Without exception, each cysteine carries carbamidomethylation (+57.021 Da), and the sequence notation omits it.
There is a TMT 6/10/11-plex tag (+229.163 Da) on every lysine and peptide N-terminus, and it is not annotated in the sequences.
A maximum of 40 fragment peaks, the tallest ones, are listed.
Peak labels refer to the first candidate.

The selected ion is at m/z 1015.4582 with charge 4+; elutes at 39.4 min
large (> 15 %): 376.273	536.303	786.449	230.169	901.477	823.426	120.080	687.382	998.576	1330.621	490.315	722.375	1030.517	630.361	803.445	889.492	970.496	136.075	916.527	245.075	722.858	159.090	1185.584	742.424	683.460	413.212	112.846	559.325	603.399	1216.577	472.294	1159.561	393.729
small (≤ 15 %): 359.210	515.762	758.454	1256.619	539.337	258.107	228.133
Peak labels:
- y_1, 376.273
- y_2, 536.303
- y_3, 722.375
- y_4, 823.426
- y_5, 970.496
- y_7, 1185.584
- y_8, 1256.619
- b_1, 359.210
- b_2, 472.294
- b_3, 559.325
- b_4, 630.361
- b_5, 687.382
- b_6, 786.449
- b_7, 901.477
- b_8, 1030.517
- b_9, 1159.561
- b_10, 1216.577
- b_11, 1330.621
- a_6, 758.454
- int NI, 228.133
- int DE, 245.075
- int QE, 258.107
- F immonium, 120.080
- Y immonium, 136.075
- W immonium, 159.090
- tag ion, 230.169
Sequences that fit:
1) EISAGVDEEGNIYLGFDCQEMTDASQFTWCK: 99%
PTMs: only the fixed ones
Calculated monoisotopic mass: 4057.8426 Da
Bonds covered: 18 of 30
Order taken from the database: I12-D23, S25-Q26

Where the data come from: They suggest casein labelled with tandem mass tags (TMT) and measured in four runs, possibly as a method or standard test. Cleavage enzyme: trypsin. Peptide fragmentation: HCD.